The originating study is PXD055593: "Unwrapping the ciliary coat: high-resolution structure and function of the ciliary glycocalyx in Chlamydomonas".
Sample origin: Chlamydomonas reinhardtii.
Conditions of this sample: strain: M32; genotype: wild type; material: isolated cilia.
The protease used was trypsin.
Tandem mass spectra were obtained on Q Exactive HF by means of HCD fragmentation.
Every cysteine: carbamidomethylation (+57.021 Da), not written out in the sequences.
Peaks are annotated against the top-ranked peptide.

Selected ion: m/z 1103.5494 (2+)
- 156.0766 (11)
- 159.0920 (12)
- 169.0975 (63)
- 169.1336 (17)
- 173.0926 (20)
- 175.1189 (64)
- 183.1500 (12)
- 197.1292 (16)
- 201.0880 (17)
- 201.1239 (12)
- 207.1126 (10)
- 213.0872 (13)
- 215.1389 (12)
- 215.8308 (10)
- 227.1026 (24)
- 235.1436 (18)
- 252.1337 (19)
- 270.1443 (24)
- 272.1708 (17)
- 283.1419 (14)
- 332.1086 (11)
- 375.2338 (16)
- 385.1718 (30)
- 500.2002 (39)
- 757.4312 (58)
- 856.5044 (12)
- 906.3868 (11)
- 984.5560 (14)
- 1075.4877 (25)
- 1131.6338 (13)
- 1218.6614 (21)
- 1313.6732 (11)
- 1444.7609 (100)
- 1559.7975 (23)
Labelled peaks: imm. W 159.0920; internal PA 169.0975; internal VP-CO 169.1336; internal AT 173.0926; y1 175.1189; internal VP 197.1292; internal SL 201.1239; internal DP 213.0872; internal PE 227.1026; a2 235.1436; internal PAT-H2O 252.1337; internal PAT 270.1443; internal TDD 332.1086; y3 375.2338; internal PATD 385.1718; internal PATDD 500.2002; y6 757.4312; y7 856.5044; y8 984.5560; y9 1131.6338; y10 1218.6614; y12 1444.7609; y13 1559.7975
First choice: YVPATDDPESFQVPVWSLR
Confidence in the match: confident, 99%
Mods: none
Explained intensity: 81%
Bonds covered: 9 of 18
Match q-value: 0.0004
Organism: Chlamydomonas reinhardtii
Precursor neutral mass: 2205.084 Da